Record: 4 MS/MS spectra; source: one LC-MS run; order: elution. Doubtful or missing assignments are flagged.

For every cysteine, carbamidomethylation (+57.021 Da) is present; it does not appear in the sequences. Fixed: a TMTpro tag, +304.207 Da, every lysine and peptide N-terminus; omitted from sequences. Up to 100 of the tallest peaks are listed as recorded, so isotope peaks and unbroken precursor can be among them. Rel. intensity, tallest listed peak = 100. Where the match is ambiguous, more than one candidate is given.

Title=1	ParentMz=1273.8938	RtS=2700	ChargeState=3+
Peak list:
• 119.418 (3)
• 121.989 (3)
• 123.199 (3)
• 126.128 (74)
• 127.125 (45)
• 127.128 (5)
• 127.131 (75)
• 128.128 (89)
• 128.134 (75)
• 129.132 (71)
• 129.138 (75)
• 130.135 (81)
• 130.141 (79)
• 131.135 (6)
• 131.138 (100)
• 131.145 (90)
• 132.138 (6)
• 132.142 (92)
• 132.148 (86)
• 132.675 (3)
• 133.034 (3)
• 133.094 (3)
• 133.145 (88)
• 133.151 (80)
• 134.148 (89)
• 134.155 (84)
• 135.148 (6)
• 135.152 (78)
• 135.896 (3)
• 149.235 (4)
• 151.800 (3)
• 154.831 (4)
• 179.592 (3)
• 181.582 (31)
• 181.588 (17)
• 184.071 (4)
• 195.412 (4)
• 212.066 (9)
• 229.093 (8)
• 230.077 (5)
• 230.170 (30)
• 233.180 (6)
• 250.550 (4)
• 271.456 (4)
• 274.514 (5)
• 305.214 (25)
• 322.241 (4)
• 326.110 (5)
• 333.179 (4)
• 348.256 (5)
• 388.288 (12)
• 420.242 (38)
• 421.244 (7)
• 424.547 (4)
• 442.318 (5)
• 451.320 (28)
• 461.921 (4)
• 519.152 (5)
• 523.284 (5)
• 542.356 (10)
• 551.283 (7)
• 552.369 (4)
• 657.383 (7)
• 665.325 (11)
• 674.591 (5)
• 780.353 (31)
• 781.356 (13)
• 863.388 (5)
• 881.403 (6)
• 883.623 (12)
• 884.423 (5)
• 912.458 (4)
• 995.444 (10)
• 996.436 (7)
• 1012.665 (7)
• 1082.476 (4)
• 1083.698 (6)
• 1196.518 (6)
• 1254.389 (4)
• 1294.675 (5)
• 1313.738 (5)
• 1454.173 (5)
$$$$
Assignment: not identified

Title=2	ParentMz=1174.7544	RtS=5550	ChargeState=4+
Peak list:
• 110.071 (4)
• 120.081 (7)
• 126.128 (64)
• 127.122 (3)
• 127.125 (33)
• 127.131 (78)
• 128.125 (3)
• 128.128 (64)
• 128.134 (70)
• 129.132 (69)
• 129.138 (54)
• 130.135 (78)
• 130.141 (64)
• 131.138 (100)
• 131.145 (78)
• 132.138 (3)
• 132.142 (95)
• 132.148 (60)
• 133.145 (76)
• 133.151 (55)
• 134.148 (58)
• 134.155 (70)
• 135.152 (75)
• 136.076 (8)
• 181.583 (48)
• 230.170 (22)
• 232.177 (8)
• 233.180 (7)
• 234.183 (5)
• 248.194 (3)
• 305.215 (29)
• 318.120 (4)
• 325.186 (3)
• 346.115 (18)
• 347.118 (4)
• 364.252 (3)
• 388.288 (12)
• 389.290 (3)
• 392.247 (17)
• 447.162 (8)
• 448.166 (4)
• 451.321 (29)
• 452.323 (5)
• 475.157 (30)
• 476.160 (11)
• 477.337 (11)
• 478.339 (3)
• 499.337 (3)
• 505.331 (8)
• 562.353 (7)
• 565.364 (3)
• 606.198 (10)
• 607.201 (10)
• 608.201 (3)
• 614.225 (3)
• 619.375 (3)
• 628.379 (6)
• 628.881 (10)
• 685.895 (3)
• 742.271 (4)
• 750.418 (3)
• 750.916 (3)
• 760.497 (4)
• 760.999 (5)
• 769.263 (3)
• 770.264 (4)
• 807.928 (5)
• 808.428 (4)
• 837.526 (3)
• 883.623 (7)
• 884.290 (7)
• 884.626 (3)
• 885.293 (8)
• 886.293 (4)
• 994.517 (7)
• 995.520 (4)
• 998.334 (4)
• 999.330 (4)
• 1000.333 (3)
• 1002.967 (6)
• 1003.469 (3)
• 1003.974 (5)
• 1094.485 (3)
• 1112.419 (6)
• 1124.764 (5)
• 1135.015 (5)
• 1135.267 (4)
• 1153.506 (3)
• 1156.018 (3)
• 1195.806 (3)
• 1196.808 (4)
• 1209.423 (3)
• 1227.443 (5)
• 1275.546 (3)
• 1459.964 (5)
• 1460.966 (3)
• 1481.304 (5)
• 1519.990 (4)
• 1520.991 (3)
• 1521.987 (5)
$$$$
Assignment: unidentified

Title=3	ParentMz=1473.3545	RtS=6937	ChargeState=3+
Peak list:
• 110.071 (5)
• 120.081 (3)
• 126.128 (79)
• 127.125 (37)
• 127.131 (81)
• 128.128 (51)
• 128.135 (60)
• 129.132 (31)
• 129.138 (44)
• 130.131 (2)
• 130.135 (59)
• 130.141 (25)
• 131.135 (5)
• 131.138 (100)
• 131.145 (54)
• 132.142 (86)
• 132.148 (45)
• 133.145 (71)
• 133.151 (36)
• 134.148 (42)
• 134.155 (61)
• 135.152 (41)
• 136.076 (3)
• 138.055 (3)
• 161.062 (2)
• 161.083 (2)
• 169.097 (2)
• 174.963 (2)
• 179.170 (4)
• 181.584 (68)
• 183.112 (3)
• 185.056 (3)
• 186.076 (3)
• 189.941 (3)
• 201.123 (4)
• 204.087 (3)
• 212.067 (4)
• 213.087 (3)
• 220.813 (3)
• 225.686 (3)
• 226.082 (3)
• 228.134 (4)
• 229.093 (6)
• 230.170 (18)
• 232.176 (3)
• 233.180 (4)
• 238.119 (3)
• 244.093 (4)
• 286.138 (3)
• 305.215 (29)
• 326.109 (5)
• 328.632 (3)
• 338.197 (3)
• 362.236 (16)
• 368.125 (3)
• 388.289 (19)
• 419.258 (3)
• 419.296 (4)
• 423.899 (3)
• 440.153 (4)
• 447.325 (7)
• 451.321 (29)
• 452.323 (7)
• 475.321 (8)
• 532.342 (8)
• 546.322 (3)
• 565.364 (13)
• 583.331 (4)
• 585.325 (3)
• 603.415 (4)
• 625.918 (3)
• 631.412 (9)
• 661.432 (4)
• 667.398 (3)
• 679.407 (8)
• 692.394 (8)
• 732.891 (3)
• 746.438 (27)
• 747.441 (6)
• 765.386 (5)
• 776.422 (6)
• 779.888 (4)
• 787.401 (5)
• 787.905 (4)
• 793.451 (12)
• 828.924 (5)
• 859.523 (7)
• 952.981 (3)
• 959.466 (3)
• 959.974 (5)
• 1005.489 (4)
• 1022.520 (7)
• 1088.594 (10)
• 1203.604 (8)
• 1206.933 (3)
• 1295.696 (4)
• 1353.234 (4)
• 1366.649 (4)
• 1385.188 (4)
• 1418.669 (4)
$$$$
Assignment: no reliable match

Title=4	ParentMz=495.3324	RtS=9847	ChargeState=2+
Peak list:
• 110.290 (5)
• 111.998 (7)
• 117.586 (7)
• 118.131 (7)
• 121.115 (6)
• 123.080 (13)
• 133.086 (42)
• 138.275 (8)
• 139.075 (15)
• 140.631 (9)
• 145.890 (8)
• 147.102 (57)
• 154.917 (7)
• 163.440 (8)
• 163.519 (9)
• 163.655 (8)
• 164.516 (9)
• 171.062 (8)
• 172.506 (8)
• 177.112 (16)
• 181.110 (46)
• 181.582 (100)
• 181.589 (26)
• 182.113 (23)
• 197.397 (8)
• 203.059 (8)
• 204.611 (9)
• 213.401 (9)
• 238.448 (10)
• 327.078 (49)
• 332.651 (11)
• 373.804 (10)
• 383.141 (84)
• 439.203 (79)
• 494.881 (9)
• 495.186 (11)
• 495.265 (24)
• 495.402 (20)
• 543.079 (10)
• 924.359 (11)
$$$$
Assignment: unassigned

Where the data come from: The sample under study is from Plasmodium falciparum 3D7. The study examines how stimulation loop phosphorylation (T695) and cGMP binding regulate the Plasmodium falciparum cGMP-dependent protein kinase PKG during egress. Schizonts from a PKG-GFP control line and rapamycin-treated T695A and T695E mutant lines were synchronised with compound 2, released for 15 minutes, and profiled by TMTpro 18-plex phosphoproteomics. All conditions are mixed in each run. The sample: strain: 3D7; material: schizonts; treatment: compound 2 for 2 h then washout for 15 min; extract: phosphopeptides (SMOAC TiO2 and Fe-NTA), high pH reversed-phase fraction; tmt mix: PKG-GFP control, pkg T695A and pkg T695E lines (rapamycin treated), 3 biological x 2 technical replicates; fraction: 4. Peptides were produced with trypsin as the protease. Instrument and fragmentation method: Orbitrap Eclipse, HCD.